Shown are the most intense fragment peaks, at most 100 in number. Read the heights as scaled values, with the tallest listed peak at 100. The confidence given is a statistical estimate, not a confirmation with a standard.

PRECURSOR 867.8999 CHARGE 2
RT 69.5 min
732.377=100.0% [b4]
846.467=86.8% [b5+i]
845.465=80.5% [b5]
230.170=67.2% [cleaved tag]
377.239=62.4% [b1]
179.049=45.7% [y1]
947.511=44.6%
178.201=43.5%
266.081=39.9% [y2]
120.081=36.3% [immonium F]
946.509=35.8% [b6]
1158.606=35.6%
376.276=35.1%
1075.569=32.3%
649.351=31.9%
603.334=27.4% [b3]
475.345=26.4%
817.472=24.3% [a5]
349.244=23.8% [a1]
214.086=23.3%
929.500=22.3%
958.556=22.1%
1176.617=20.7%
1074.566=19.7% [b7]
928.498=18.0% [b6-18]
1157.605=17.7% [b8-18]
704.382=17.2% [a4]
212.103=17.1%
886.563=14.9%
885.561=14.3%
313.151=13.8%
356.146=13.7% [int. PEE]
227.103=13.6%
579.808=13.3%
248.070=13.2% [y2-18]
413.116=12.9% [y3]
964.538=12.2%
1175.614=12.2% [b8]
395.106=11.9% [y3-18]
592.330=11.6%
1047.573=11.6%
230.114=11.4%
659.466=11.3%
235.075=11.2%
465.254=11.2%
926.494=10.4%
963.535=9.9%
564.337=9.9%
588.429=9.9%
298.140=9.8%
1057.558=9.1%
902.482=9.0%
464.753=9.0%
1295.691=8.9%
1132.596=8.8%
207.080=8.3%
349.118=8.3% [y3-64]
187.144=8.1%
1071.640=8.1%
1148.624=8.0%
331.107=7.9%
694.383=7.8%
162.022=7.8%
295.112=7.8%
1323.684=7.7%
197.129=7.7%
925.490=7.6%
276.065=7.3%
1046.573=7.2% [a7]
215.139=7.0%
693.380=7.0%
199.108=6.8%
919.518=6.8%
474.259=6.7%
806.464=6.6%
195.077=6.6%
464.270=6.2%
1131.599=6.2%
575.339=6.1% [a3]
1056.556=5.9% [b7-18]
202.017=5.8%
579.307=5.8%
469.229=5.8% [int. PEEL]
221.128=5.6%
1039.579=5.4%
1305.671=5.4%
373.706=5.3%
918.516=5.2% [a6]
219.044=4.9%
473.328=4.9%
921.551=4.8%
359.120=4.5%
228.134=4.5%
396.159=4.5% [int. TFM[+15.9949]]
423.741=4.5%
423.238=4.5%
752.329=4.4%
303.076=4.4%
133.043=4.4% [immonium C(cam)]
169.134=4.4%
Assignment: [+229.1629]-FPEELTQTFM[+15.9949]SC[+57.0215] (0.99)
Bonds covered: 10 of 11
Protein's organism: Mus musculus

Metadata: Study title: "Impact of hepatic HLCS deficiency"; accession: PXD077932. The specimen is from Mus musculus. Conditions of this sample: run type: fraction series; material: liver; genotype: Hlcs floxed; time: 24 h fasted; tmt mix: eGFP-injected control and iCre-injected Hlcs liver knockout; fraction: 4. Digested with trypsin. MS/MS on Orbitrap Fusion Lumos, fragmentation by HCD.